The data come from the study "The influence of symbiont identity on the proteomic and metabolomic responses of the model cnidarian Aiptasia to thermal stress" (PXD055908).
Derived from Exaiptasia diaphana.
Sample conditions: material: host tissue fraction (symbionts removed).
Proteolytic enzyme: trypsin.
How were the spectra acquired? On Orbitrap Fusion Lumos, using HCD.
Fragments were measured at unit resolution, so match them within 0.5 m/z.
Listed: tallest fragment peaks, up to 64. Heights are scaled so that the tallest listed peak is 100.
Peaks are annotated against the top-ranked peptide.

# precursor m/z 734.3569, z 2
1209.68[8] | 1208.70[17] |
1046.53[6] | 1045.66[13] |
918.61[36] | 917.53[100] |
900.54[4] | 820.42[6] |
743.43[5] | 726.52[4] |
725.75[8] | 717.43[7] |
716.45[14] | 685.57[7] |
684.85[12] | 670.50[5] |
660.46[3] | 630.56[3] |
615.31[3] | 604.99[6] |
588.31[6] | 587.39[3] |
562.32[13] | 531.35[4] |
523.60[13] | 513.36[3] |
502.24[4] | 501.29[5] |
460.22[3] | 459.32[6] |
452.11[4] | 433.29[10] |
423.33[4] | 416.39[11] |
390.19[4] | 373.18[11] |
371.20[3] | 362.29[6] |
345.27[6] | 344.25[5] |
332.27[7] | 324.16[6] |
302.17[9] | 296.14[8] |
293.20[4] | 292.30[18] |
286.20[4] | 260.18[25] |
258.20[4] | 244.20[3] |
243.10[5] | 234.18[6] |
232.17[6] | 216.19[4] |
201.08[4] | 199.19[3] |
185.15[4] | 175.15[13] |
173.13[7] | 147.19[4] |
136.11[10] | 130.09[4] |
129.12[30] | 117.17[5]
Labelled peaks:
immonium Y	136.11
y1	175.15
a2	232.17
b2	260.18
y2-NH3	286.20
y3	416.39
b3	423.33
y7++	459.32
y4-H2O	513.36
y8++	523.60
y4	531.35
y9++	604.99
y5	660.46
y10++	684.85
y6	820.42
y7-NH3	900.54
y7	917.53
y7 13C	918.61
y8	1045.66
y8 13C	1046.53
y9	1208.70
y9 13C	1209.68
Likeliest peptide: VC(cam)YKPC(cam)EDLKR (99%)
Share of listed intensity explained: 53%; Protein match: ShKT domain-containing protein (A0A913Y4C5); Taxon: Exaiptasia diaphana; Precursor neutral mass: 1466.699 Da; Stretches of unproven order: L9-K10